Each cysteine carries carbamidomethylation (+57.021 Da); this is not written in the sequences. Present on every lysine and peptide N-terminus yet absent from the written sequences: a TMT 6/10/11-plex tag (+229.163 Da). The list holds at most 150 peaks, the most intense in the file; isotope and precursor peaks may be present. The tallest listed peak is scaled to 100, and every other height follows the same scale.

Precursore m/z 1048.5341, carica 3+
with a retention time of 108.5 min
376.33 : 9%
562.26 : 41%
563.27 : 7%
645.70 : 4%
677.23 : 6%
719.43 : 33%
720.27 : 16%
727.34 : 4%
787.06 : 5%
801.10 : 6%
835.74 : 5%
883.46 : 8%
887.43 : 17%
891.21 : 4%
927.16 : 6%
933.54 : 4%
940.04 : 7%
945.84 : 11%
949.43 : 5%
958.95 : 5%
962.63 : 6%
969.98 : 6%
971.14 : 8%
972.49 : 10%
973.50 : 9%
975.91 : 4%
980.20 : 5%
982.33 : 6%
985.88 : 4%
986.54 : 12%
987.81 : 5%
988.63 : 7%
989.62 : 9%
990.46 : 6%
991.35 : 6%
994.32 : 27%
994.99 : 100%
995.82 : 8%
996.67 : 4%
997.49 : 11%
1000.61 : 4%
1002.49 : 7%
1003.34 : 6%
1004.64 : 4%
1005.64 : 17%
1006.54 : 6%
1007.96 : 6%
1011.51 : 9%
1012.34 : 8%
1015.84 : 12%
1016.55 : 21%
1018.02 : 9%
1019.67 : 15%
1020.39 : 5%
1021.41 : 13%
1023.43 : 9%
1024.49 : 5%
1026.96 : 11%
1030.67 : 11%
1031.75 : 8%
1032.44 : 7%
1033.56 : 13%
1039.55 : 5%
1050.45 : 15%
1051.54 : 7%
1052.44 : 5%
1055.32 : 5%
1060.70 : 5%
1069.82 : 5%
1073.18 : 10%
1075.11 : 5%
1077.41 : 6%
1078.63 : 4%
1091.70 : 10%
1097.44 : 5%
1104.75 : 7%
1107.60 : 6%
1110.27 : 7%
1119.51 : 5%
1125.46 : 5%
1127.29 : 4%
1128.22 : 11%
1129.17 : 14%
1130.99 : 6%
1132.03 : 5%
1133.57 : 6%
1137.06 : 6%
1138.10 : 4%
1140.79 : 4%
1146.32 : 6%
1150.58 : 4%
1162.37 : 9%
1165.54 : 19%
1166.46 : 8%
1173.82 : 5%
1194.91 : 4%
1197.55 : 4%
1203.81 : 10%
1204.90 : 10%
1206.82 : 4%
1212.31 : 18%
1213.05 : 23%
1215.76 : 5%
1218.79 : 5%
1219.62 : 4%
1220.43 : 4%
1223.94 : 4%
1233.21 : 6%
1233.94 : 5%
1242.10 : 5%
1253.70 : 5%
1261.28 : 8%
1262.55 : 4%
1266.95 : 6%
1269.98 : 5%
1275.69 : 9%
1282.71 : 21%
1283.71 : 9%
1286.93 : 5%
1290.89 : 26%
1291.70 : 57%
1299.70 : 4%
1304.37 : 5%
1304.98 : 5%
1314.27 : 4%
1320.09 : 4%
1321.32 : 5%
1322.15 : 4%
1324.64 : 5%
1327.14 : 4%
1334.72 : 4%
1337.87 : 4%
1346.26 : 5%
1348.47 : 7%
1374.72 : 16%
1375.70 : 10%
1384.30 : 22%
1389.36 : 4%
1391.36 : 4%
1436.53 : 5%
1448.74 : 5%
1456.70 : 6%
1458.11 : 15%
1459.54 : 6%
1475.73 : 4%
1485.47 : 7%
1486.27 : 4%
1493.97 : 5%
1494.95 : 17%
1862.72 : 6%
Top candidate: FNIDGNNERPSPPPNVDYPLDGEK as its M+1 isotope
How sure: moderate, 70%
Other candidates: other [very weak, 30%]
Measured neutral mass: 3142.580 Da (M+1 peak)
Ion assignments:
- y1, 376.33
- y3, 562.26
- y3 iso1, 563.27
- y4, 677.23
- b4, 719.43
- b4 iso1, 720.27
- y6, 887.43
- b15^2, 940.04
- b16^2, 989.62
- y16^2, 1005.64
- y7-NH3, 1033.56
- b8, 1133.57
- y8, 1165.54
- y8 iso1, 1166.46
- y20^2, 1213.05
- y21-H2O^2, 1261.28
- b21^2, 1290.89
- y23-H2O^2, 1374.72
- b23^2, 1384.30
- y11, 1475.73

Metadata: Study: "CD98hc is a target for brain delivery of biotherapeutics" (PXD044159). Species sampled: Homo sapiens. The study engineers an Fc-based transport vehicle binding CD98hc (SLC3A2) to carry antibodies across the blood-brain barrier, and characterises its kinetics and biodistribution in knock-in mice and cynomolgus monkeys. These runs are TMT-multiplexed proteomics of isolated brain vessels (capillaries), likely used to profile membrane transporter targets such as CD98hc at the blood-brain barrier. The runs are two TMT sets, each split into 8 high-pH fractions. Protease used: trypsin. Note that the data were acquired on Orbitrap Fusion with CID fragmentation. Low-resolution MS/MS; allow 0.5 m/z on fragment masses.